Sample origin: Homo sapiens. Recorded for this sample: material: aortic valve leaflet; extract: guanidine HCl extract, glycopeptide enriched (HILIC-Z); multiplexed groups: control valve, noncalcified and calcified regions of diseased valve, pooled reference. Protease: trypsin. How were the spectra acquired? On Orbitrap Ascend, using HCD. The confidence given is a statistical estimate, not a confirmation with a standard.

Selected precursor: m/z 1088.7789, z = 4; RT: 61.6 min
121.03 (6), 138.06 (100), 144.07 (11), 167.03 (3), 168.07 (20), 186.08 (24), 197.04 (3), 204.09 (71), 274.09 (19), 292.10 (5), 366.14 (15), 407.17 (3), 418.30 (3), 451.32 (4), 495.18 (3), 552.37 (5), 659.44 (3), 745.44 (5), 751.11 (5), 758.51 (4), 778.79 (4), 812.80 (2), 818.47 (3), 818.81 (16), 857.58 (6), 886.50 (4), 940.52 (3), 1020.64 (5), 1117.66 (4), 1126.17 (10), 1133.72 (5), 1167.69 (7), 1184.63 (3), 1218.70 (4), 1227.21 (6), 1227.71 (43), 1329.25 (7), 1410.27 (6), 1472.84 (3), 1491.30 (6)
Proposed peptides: unidentified